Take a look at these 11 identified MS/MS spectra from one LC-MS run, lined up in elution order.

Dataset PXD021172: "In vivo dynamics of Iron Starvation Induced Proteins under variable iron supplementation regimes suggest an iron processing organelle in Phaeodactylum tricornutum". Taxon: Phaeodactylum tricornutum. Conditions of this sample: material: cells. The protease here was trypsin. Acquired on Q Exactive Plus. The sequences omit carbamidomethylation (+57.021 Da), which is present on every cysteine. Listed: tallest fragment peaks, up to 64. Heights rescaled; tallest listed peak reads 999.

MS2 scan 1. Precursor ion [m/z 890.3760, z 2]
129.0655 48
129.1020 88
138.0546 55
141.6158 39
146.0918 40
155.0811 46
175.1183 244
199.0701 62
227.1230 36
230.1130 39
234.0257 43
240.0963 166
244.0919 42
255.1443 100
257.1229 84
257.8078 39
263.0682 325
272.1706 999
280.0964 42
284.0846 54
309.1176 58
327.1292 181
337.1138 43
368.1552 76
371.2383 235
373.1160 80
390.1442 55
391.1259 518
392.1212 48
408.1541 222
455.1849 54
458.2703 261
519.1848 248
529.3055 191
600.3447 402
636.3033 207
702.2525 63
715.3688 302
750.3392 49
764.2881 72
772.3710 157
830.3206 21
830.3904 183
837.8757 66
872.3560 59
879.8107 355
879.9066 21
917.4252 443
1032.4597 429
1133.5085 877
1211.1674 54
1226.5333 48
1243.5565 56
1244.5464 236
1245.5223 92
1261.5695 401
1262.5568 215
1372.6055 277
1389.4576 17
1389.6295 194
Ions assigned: y1+ +R 175.1183; y2+ +P 272.1706; y3+ +V 371.2383; y4+ +S 458.2703; y5+ +A 529.3055; y6+ +A 600.3447; y7+ +D 715.3688; y8+ +D 830.3904; y9+ +S 917.4252; y10+ +D 1032.4597; y11+ +T 1133.5085; y12+ +Q 1261.5695; y13+ +Q 1389.6295; b2+ +M[Oxidation]D 263.0682; b3+ +Q 391.1259; b4+ +Q 519.1848; y2-NH3+ 255.1443; y12-H2O+ 1243.5565; y12-NH3+ 1244.5464; y13-NH3+ 1372.6055; y14-H2O++ 750.3392; b2-CH4SO+ 199.0701; b3-CH4SO+ 327.1292; b3-H2O+ 373.1160; b4-CH4SO+ 455.1849; internal QT 230.1130; internal DQ 244.0919; internal QQ 257.1229
Rank 1: M[Oxidation]DQQQTDSDDAASVPR (prob. 99%)

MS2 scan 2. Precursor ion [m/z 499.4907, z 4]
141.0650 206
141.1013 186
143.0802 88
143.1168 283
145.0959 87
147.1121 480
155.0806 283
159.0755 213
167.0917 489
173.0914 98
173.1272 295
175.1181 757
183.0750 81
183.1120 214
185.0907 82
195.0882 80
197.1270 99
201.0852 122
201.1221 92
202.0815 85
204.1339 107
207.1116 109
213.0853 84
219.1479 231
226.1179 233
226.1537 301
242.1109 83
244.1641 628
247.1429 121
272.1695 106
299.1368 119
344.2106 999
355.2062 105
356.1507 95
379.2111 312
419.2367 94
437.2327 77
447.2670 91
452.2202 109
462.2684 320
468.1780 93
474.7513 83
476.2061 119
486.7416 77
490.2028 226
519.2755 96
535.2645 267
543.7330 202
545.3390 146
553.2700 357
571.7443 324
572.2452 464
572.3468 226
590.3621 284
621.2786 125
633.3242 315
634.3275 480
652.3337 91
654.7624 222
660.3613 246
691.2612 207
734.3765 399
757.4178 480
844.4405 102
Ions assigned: y1+ +K 147.1121; y2+ +P 244.1641; y4+ +AF 462.2684; y5+ +K 590.3621; y6++ +P 344.2106; b2+ +NS 202.0815; b4+ +EH 468.1780; b8++ 490.2028; b11++ +VDD 654.7624; y2-H2O+ 226.1537
Rank 1: NSEHLTCHVDDPKAFPK (prob. 99%)

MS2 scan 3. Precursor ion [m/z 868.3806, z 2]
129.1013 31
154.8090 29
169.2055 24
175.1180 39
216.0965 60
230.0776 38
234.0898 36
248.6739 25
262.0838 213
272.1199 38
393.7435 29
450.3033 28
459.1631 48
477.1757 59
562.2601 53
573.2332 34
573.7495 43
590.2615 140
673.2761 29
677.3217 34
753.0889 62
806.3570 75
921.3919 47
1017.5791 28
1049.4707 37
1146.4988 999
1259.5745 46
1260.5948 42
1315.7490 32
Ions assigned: y1+ +R 175.1180; y6+ 677.3217; y7+ +E 806.3570; y8+ +D 921.3919; y10+ +PQ 1146.4988; y10++ 573.7495; y11+ +L 1259.5745; b2+ +TC 262.0838; b4+ +TN 477.1757; b5+ +L 590.2615; b4-H2O+ 459.1631; b5-NH3+ 573.2332; a2+ 234.0898; a5+ 562.2601; internal TN 216.0965
Rank 1: TCTNLPQDESNTAER (prob. 99%)

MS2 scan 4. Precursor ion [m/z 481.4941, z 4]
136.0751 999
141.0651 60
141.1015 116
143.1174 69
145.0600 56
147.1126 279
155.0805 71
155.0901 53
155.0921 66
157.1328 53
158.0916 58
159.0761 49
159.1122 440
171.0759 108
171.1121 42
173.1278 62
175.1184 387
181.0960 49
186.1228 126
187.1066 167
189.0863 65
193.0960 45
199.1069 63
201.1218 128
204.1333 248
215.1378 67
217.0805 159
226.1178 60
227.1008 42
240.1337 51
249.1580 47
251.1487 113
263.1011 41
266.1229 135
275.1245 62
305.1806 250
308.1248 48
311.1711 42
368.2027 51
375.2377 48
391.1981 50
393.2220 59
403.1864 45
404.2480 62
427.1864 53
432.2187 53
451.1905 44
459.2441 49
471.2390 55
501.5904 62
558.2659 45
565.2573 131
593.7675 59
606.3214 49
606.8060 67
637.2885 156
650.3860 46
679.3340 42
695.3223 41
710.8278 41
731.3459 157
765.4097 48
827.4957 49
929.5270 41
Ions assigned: y1+ +K 147.1126; y2+ +G 204.1333; y3+ +T 305.1806; y4+ +V 404.2480; y6+ +FV 650.3860; y7+ +D 765.4097; y13+++ 501.5904; b2+ +SG 145.0600; b3+ +Y 308.1248; b5+ +LH 558.2659; b6+ +H 695.3223; b11++ 637.2885; b12++ +F 710.8278; y2-H2O+ 186.1228; y2-NH3+ 187.1066; b7-H2O++ 403.1864; internal PTHD 451.1905; imm Y 136.0751
Rank 1: SGYLHHQPTHDFVVTGK (prob. 99%)

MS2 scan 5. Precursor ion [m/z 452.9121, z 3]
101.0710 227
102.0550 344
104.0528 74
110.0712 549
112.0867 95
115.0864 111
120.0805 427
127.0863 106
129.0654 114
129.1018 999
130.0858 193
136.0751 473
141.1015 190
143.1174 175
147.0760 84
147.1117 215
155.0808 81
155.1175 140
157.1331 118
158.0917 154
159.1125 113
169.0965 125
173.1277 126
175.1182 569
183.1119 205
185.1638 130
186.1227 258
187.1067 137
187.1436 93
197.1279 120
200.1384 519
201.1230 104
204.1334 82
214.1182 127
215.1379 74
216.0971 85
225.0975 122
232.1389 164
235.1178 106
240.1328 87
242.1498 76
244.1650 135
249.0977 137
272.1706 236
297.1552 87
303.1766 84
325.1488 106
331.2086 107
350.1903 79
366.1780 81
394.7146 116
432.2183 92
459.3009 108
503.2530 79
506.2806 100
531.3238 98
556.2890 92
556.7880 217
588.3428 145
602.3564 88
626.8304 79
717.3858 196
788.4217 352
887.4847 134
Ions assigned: y1+ +R 175.1182; y2+ +G 232.1389; y3+ +V 331.2086; y4+ +K 459.3009; y5+ +E 588.3428; y6+ +E 717.3858; y7+ +A 788.4217; y7++ 394.7146; y8+ +V 887.4847; y1-NH3+ 158.0917; y6-H2O++ 350.1903; y10-H2O++ 556.2890; y10-NH3++ 556.7880; a2+ 200.1384; imm Q 101.0710; imm E 102.0550; imm R-NH3 112.0867
Rank 1: NLQNVAEEKVGR (prob. 99%)

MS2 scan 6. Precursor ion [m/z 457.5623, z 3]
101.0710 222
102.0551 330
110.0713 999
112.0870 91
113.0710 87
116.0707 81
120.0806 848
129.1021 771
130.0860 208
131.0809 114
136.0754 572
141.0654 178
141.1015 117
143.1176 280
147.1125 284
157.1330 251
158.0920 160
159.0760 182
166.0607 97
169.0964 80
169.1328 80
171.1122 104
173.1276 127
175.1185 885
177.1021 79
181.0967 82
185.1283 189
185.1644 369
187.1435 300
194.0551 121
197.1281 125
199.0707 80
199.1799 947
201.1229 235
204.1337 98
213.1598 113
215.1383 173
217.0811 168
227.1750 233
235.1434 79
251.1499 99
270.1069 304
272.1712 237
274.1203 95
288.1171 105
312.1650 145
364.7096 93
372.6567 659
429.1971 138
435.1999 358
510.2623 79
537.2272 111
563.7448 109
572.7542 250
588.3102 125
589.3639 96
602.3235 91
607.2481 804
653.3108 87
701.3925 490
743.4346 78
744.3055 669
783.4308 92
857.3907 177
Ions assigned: y1+ +R 175.1185; y3+ +ME 435.1999; y5+ +GD 607.2481; y6+ +H 744.3055; y6++ 372.6567; y7+ +L 857.3907; y7++ 429.1971; y10++ +ASE 572.7542; b2+ +LL 227.1750; y1-NH3+ 158.0920; y10-H2O++ 563.7448; a2+ 199.1799; internal AS-CO 131.0809; internal AS-H2O 141.0654; internal LA-CO 157.1330; internal AS 159.0760; internal LA 185.1283; internal SE-H2O 199.0707; internal SE 217.0811; internal LH 251.1499; internal ASE-H2O 270.1069; internal ASE 288.1171; imm E 102.0551; imm H 110.0713; imm R-NH3 112.0870
Rank 1: LLASELHGDMER (prob. 99%)

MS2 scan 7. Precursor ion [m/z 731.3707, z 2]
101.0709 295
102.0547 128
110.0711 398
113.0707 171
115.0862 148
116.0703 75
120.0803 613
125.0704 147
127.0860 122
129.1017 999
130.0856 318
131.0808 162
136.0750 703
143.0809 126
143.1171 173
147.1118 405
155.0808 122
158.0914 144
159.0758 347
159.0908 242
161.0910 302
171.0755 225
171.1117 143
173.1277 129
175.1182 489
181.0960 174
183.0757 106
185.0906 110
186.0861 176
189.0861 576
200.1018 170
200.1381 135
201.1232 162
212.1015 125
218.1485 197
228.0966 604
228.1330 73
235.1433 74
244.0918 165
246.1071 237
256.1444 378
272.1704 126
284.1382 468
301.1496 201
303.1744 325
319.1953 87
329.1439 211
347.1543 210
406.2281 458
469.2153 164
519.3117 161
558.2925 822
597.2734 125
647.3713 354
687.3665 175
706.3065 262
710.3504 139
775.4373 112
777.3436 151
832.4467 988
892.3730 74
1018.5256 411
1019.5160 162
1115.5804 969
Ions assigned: y1+ +K 147.1118; y2+ +A 218.1485; y3+ +T 319.1953; y4+ +S 406.2281; y5+ +I 519.3117; y7+ +GA 647.3713; y9+ +GQ 832.4467; y10+ +W 1018.5256; y11+ +P 1115.5804; y11++ 558.2925; b2+ +TS 189.0861; b3+ +G 246.1071; b4+ +T 347.1543; y1-H2O+ 129.1017; y1-NH3+ 130.0856; y2-H2O+ 200.1381; y2-NH3+ 201.1232; b2-H2O+ 171.0755; b3-H2O+ 228.0966; b4-H2O+ 329.1439; a2+ 161.0910; internal GT-CO 131.0808; internal GQ-CO 158.0914; internal GT 159.0758; internal GQ 186.0861; internal PW-CO 256.1444; internal PW 284.1382; internal PWGQ 469.2153; internal PWGQGA 597.2734; imm Q 101.0709; imm W 159.0908
Rank 1: TSGTPWGQGAISTAK (prob. 99%)
Another precursor seems to contribute: LAWHASGTFDQSDASGGSDGAR, 3+, precursor 731.66. Ions: y1+ 175.1182; y3+ 303.1744; y8+ 706.3065; y9+ 777.3436; y10+ 892.3730

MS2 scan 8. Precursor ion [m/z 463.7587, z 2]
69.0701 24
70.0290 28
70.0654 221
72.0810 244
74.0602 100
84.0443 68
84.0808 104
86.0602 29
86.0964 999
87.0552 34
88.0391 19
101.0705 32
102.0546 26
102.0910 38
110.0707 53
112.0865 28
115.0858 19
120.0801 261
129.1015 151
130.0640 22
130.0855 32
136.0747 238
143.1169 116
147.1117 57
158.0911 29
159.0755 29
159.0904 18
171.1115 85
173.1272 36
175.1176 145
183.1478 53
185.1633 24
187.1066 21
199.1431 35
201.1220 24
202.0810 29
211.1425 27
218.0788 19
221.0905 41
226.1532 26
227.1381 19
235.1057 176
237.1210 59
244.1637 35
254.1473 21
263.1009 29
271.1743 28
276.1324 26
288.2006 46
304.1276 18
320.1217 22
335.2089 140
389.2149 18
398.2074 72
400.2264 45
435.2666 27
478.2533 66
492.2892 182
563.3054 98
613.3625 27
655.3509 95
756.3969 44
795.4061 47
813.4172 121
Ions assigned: y1+ +R 175.1176; y2+ +I 288.2006; y3+ +F 435.2666; y4+ +G 492.2892; y5+ +Y 655.3509; y6+ +T 756.3969; y7+ +G 813.4172; b2+ +LG 171.1115; y1-NH3+ 158.0911; y2-NH3+ 271.1743; y7-H2O+ 795.4061; y7-H2O++ 398.2074; b3-H2O+ 254.1473; a2+ 143.1169; a3+ 244.1637; internal GT 159.0755; internal YG 221.0905; imm T 74.0602; imm L/I 86.0964; imm R-NH3 112.0865; imm F 120.0801; imm Y 136.0747
Rank 1: LGTYGFIR (prob. 99%)

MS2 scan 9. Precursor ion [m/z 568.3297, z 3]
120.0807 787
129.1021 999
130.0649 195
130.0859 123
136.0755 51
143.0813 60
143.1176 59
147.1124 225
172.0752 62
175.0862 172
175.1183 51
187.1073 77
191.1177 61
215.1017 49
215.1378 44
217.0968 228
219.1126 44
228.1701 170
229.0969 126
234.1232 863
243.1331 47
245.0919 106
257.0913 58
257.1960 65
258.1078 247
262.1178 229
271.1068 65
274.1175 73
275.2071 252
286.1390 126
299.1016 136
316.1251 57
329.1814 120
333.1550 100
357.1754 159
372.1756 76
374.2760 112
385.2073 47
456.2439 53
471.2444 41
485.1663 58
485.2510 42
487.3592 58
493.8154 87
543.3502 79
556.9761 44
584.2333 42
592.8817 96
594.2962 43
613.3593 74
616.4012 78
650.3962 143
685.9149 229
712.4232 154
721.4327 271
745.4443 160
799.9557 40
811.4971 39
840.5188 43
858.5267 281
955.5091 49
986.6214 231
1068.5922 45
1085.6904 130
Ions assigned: y1+ +K 147.1124; y2+ +K 275.2071; y3+ +V 374.2760; y4+ +I 487.3592; y5+ +E 616.4012; y6+ +E 745.4443; y7+ +L 858.5267; y8+ +K 986.6214; y8++ 493.8154; y9+ +V 1085.6904; y9++ 543.3502; y10++ +V 592.8817; y11++ +D 650.3962; y12++ +A 685.9149; y13++ +A 721.4327; b2+ +NF 262.1178; b3+ +A 333.1550; y1-H2O+ 129.1021; y1-NH3+ 130.0859; y2-H2O+ 257.1960; y7-H2O+ 840.5188; y13-H2O++ 712.4232; b2-NH3+ 245.0919; b3-NH3+ 316.1251; a2+ 234.1232; internal AA 143.0813; internal DV-CO 187.1073; internal FA-CO 191.1177; internal DV 215.1017; internal LE-CO 215.1378; internal FA 219.1126; internal VK 228.1701; internal LE 243.1331; internal AAD 258.1078; internal ADV 286.1390; internal AADV 357.1754; internal LEE 372.1756; internal ADVV 385.2073; internal EEIV 471.2444; imm F 120.0807
Rank 1: NFAADVVKLEEIVKK (prob. 99%)

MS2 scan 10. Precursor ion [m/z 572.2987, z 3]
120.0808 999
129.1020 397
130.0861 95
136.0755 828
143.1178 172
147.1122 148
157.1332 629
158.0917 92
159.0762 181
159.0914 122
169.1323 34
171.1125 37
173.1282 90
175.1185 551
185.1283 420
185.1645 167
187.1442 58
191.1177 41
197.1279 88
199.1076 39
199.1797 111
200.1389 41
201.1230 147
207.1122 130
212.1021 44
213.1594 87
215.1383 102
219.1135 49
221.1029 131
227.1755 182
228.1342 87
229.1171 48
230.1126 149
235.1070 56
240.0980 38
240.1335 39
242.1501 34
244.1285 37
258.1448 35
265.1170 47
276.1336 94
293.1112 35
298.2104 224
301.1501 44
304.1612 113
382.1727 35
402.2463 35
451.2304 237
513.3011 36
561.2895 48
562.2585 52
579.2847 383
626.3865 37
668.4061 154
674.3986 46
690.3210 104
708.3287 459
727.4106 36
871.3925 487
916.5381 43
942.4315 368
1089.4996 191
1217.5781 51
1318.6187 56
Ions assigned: y1+ +R 175.1185; y2+ +E 304.1612; y3+ +F 451.2304; y4+ +Q 579.2847; y5+ +E 708.3287; y6+ +Y 871.3925; y7+ +A 942.4315; y8+ +F 1089.4996; b2+ +AL 185.1283; b3+ +L 298.2104; b7+ 626.3865; y1-NH3+ 158.0917; y4-NH3+ 562.2585; y5-H2O+ 690.3210; a2+ 157.1332; internal TG 159.0762; internal VT-CO 173.1282; internal LV-CO 185.1645; internal AF-CO 191.1177; internal LL-CO 199.1797; internal VT 201.1230; internal AY-CO 207.1122; internal TGA-H2O 212.1021; internal LV 213.1594; internal AF 219.1135; internal LL 227.1755; internal TGA 230.1126; internal AY 235.1070; internal VTG-H2O 240.1335; internal VTG 258.1448; internal YE-CO 265.1170; internal QF 276.1336; internal YE 293.1112; internal FAY 382.1727; imm F 120.0808; imm Y 136.0755
Rank 1: ALLVTGAFAYEQFER (prob. 99%)

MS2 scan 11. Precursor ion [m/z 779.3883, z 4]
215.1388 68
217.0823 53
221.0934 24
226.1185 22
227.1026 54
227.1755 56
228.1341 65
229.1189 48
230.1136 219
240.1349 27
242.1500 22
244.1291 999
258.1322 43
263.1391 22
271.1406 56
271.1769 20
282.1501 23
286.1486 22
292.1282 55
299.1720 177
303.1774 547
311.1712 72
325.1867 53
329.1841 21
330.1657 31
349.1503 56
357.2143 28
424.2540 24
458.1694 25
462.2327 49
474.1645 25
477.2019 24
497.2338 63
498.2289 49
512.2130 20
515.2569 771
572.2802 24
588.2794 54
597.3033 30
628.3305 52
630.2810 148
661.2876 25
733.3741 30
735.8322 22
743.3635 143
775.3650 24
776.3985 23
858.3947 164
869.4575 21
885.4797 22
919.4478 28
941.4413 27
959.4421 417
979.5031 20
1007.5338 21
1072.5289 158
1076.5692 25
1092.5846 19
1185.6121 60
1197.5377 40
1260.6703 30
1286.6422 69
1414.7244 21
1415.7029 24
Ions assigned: y2+ +QR 303.1774; y4+ +PD 515.2569; y4++ 258.1322; y5+ +D 630.2810; y6+ +L 743.3635; y7+ +D 858.3947; y8+ +T 959.4421; y9+ +I 1072.5289; y10+ +L 1185.6121; y12+ +QT 1414.7244; b3+ +NAL 299.1720; b6+ +SEI 628.3305; b7+ +M[Oxidation] 775.3650; b11+ 1197.5377; y2-NH3+ 286.1486; y8-H2O+ 941.4413; y15-NH3++ 869.4575; y17-NH3++ 979.5031; b5-H2O+ 497.2338; a3+ 271.1769; internal TL 215.1388; internal SE 217.0823; internal YG 221.0934; internal LI 227.1755; internal VQ 228.1341; internal DL 229.1189; internal QT 230.1136; internal QI 242.1500; internal YQ 292.1282; internal VQT-H2O 311.1712; internal VQT 329.1841; internal LSE 330.1657; internal GYQ 349.1503; internal GYQI 462.2327; internal SEIM[Oxidation] 477.2019; internal YGYQ 512.2130
Rank 1: NALSEIM[Oxidation]TTYGYQIVQTLITDLDPDQR (prob. 99%)